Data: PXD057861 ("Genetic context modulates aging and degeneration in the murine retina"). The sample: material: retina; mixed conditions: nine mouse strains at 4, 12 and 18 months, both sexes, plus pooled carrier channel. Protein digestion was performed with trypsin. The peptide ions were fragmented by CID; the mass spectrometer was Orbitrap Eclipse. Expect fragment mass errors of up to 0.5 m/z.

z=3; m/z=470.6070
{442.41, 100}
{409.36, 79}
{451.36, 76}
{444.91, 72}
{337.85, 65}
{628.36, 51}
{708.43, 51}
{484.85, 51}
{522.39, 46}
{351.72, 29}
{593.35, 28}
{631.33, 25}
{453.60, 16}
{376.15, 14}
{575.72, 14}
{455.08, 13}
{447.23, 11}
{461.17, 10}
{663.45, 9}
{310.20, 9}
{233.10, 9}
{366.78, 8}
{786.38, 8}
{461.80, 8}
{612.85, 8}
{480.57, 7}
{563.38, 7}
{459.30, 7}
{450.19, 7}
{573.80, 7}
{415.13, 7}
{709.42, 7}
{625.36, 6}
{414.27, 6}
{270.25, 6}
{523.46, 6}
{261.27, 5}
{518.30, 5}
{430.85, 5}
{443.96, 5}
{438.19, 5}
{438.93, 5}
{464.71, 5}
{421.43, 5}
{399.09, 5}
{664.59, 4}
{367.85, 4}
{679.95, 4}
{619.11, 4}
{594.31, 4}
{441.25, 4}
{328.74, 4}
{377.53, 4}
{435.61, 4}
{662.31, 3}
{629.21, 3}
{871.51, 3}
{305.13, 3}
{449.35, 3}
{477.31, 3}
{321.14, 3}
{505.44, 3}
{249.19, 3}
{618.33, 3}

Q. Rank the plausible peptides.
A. (tmtpro)-HPYDAAK(tmtpro) [secure, 99%]

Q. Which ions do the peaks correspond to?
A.
  451.36 y1
  522.39 y2
  593.35 y3
  708.43 y4
  871.51 y5
  484.85 y6++
  442.41 b1
  351.72 b3++
  409.36 b4++
  444.91 b5++
  414.27 a1
  523.46 y2 13C
  594.31 y3 13C
  709.42 y4 13C

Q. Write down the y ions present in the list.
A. y1, y2, y3, y4, y5 and y6.

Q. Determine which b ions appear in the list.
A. b1, b3, b4 and b5.